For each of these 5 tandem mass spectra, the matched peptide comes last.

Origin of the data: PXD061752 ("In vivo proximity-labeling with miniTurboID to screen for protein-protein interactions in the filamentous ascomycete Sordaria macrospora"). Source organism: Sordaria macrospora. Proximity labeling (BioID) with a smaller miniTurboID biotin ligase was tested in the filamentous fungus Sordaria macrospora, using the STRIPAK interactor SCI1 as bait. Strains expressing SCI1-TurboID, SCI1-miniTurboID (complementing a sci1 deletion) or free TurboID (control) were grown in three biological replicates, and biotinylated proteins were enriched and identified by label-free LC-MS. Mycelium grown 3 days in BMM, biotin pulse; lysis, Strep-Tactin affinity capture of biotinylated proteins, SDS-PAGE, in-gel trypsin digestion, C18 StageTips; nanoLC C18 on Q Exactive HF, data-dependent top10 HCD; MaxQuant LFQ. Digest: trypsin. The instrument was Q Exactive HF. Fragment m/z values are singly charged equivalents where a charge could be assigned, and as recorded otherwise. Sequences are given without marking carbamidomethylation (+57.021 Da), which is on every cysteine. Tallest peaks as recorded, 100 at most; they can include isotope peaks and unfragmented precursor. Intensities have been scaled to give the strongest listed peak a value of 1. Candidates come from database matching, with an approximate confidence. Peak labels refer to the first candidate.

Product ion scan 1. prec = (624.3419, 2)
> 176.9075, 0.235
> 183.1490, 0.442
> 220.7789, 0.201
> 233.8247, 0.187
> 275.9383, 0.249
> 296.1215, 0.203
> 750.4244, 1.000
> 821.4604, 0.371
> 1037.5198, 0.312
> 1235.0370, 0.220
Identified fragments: a2 (183.1490); y6 (750.4244); y7 (821.4604); y9 (1037.5198)
Top hit: LPSEAPEIVHR
Confidence in the match: very likely
Chemical formula: C55H90N16O17
Precursor error: +1.8 ppm
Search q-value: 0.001
Source protein: Metal resistance protein YCF1 (SMACR_01966, A0A8S8ZFP1)
Location: 1292-1302
Taxon: Sordaria macrospora
Residues whose order the peaks leave open: L1-P2, S3-E4, P6-R11

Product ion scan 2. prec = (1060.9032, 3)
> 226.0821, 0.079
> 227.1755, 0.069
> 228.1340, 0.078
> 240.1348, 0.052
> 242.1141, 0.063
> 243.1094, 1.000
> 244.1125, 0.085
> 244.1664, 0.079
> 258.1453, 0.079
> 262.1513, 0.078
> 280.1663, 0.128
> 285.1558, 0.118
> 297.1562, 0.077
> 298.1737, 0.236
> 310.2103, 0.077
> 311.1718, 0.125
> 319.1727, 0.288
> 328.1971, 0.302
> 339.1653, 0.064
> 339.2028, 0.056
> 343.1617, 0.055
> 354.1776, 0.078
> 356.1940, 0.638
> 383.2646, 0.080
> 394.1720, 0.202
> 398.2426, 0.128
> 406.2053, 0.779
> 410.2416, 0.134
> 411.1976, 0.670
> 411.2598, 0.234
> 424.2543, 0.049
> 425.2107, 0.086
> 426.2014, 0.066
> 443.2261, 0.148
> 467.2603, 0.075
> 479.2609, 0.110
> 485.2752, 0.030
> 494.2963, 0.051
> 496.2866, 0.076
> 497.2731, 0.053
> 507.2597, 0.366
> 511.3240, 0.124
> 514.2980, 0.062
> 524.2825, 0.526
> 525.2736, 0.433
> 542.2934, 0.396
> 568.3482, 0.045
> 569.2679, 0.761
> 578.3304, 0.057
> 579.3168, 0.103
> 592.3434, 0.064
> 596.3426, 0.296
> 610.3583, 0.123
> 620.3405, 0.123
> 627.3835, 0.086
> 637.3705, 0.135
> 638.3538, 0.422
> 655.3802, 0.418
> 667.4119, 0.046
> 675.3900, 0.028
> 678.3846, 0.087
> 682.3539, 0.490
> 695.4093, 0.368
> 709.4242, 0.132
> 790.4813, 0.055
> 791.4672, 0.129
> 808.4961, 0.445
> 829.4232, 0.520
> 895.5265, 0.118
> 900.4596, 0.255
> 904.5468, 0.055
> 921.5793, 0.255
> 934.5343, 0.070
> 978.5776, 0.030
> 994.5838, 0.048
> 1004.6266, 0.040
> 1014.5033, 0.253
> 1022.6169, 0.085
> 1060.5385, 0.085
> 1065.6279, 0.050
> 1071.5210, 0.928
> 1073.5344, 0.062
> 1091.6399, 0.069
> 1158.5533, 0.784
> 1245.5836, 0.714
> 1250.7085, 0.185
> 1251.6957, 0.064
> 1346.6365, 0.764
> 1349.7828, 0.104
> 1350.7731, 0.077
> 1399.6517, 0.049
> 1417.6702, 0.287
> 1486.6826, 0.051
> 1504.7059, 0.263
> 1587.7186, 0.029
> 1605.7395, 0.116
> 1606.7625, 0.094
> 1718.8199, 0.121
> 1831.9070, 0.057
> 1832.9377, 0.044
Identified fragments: b3-NH3 (226.0821); internal II (227.1755); internal IN (228.1340); internal GIS-H2O (240.1348); b3 (243.1094); b3 iso1 (244.1125); internal GIS (258.1453); y2 (262.1513); internal LPS-H2O (280.1663); internal NAV (285.1558); internal LPS (298.1737); internal VLP (310.2103); y3 (319.1727); a4 (328.1971); b4-NH3 (339.1653); b4 (356.1940); internal INAV (398.2426); y4 (406.2053); internal LPSI (411.2598); b5-H2O (425.2107); b5-NH3 (426.2014); b5 (443.2261); a6 (514.2980); b6-H2O (524.2825); b6-NH3 (525.2736); b6 (542.2934); y5 (569.2679); internal PSIINA (596.3426); a7 (627.3835); b7-H2O (637.3705); b7-NH3 (638.3538); b7 (655.3802); y6 (682.3539); y7 (829.4232); y8 (900.4596); b10-H2O (934.5343); y9 (1014.5033); b11 (1065.6279); y10 (1071.5210); y11 (1158.5533); y12 (1245.5836); b13 (1250.7085); y13 (1346.6365); b14 (1349.7828); y14-H2O (1399.6517); y14 (1417.6702); y15-H2O (1486.6826); y15 (1504.7059); y16 (1605.7395); y17 (1718.8199); y18 (1831.9070)
Top hit: NAGISVLPSIINAVILTSATSSGNAFLYSGSR
Confidence in the match: near certain
Chemical formula: C140H230N38O46
Precursor error: +1.6 ppm
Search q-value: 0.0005
Source protein: Amino acid permease/ SLC12A domain-containing protein (SMACR_09625, A0A8S8ZFP5)
Location: 340-371
Taxon: Sordaria macrospora
Residues whose order the peaks leave open: N1-G3, P8-I11, N12-A13, S31-R32

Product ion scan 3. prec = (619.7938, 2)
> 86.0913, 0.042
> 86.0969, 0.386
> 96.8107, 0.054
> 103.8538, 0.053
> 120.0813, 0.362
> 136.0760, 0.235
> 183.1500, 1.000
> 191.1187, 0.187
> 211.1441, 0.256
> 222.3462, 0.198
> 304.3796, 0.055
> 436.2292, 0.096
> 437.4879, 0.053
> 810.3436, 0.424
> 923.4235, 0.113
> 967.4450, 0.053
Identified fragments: immonium L/I (86.0969); immonium F (120.0813); internal PI-CO (183.1500); a2 (191.1187); internal PI (211.1441); y4 (436.2292); y8 (810.3436); y9 (923.4235)
Top hit: FAPIGSDDFGGR
Confidence in the match: very likely
Chemical formula: C55H79N15O18
Precursor error: +0.2 ppm
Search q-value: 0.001
Source protein: CBM21 domain-containing protein (SMACR_04543, A0A8S8ZJ29)
Location: 504-515
Taxon: Sordaria macrospora
Residues whose order the peaks leave open: F1-P3, G5-D8, F9-R12

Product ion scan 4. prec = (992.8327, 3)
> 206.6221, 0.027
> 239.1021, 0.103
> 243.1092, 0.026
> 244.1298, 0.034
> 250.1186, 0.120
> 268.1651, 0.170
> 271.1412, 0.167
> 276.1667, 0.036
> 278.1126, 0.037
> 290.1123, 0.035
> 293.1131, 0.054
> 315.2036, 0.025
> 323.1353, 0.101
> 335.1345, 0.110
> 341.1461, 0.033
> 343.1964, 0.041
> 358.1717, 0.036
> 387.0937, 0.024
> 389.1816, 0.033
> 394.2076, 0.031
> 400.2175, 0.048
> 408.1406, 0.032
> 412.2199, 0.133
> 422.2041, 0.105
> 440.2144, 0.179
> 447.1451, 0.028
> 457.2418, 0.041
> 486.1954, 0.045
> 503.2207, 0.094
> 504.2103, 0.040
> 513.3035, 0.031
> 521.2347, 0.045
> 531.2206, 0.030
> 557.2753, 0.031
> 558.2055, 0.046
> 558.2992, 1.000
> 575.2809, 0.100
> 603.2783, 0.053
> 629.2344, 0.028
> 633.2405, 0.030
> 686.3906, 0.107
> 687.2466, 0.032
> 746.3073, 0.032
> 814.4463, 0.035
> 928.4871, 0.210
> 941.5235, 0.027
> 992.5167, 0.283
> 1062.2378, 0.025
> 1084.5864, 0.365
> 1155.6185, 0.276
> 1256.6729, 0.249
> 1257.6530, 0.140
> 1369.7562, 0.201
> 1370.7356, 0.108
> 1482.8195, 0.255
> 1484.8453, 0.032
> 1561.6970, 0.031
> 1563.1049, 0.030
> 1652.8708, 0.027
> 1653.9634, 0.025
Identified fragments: internal NQ (243.1092); internal SVG (244.1298); internal NY-CO (250.1186); b3-H2O (268.1651); y5-NH3²⁺ (271.1412); y2 (276.1667); internal NY (278.1126); internal YE (293.1131); a4 (315.2036); internal GNY (335.1345); b4 (343.1964); internal SVGN (358.1717); internal YED (408.1406); b5-NH3 (440.2144); b5 (457.2418); y5 (558.2992); b6-NH3 (603.2783); y6 (686.3906); y7 (814.4463); y8 (928.4871); y19²⁺ (941.5235); y10 (1084.5864); y11 (1155.6185); y12 (1256.6729); y13 (1369.7562); y14 (1482.8195)
Top hit: VSVGNYEDCAGATAVIITAGVNQKPGQTR
Confidence in the match: very likely
Chemical formula: C125H206N38O44S
Precursor error: -0.3 ppm
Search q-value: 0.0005
Source protein: L-lactate dehydrogenase (SMACR_01412, A0A8S8ZVU1)
Location: 70-98
Taxon: Sordaria macrospora
Residues whose order the peaks leave open: V1-G4, Y6-A10, G11-V15, G20-V21, P25-Q27, T28-R29

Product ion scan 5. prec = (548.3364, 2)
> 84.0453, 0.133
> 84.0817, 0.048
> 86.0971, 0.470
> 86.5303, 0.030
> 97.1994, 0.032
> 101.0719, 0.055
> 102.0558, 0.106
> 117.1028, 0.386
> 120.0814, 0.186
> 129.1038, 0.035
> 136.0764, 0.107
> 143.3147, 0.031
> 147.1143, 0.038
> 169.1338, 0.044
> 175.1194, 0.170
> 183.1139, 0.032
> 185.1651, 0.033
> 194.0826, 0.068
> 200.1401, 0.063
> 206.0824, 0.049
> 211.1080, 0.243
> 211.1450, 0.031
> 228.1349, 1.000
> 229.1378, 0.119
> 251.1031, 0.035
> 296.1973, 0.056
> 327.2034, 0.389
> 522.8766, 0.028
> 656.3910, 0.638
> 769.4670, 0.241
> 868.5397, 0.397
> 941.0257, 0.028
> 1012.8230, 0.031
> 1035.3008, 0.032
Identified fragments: immonium Q-NH3 (84.0453); immonium L/I (86.0971); immonium Q (101.0719); y1 (175.1194); a2 (200.1401); b2-NH3 (211.1080); internal LP (211.1450); b2 (228.1349); b2 iso1 (229.1378); internal PVV (296.1973); b3 (327.2034); y5 (656.3910); y6 (769.4670); y7 (868.5397)
Top hit: VQVLPVVWR
Confidence in the match: near certain
Chemical formula: C53H86N14O11
Precursor error: -1.6 ppm
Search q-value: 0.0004
Source protein: DDHD domain-containing protein (SMACR_06163, A0A8S8ZV83)
Location: 527-535
Taxon: Sordaria macrospora
Residues whose order the peaks leave open: V1-Q2, P5-W8